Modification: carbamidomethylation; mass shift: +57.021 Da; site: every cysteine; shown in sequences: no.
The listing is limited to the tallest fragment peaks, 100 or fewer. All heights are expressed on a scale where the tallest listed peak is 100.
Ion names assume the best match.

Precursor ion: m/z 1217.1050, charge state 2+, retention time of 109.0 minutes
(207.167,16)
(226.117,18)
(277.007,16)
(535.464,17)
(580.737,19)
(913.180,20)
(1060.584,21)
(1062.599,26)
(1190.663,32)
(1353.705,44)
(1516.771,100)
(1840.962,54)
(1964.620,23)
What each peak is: 1062.60 y10 | 1190.66 y11 +Q | 1353.71 y12 +Y | 1516.77 y13 +Y | 1840.96 y16 +PQV | 226.12 int PQ
Peptide candidates:
* FTETNPQVYYQASLRPYGVTV	90%
Error: -2.4 ppm
Backbone bonds with an ion: 5 of 20
Protein: Low-density lipoprotein receptor-related protein 2 (LRP2, P98164)
Organism: Homo sapiens
Precursor neutral mass: 2432.195 Da
Residues the ladder does not order: F1-N5, P6-V8, A12-V21

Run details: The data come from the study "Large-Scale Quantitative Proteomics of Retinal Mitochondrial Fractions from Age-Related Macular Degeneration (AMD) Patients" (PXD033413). Origin (species): Homo sapiens. Sample conditions: material: retinal pigment epithelium, organelle-enriched fraction; clinical group: no AMD (Minnesota Grading System stage 1). Enzyme: trypsin. Spectra were acquired on Orbitrap Fusion Lumos.